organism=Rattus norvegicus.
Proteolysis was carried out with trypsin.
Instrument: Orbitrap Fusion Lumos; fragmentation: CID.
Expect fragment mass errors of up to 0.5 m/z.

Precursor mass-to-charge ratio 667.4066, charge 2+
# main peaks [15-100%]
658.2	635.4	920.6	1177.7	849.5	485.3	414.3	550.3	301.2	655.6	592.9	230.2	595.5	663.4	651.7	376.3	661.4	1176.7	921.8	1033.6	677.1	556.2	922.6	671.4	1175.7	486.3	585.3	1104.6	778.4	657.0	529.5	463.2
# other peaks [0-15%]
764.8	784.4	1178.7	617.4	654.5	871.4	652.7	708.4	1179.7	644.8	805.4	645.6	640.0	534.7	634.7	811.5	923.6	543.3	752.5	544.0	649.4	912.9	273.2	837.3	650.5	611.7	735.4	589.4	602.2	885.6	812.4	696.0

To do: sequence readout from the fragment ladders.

The uncharged mass of the precursor at m/z 667.4066 (2+) is 1332.799 Da.

y series, reading in from the C-terminus, initial value water plus a proton (19.018):
y1 376.3: +357.3 = K(+229.16)
y2 463.2: +86.9 = S
y3 550.3: +87.1 = S
y4 663.4: +113.1 = L/I
y5 778.4: +115.0 = D
y6 849.5: +71.1 = A
y7 920.6: +71.1 = A
y8 1033.6: +113.0 = L/I
What is left from the last y ion to MH+: 300.2 = A with the terminal +229.16

Reading the b ions from the N-terminus, with a proton (1.007) as the start:
b1 301.2: +300.2 = A with the terminal +229.16
b2 414.3: +113.1 = L/I
b3 485.3: +71.0 = A
b4 556.2: +70.9 = A
b5 671.4: +115.2 = D
b6 784.4: +113.0 = L/I
b7 871.4: +87.0 = S
Last b ion to whole peptide (MH+, less water): 444.4 = a mass that would fit K(+229.16) + S

The spectrum matches (+229.16)-ALAADISSK(+229.16), whose calculated mass is 1332.802 Da. These steps cannot tell L from I.

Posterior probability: 0.99
Fragment ions:
273.2: a_1+
301.2: b_1+
376.3: y_1+
414.3: b_2+
463.2: y_2+
485.3: b_3+
550.3: y_3+
556.2: b_4+
658.2: parent-H2O++
663.4: y_4+
671.4: b_5+
778.4: y_5+
784.4: b_6+
849.5: y_6+
871.4: b_7+
920.6: y_7+
921.8: y_7+ M+1
1033.6: y_8+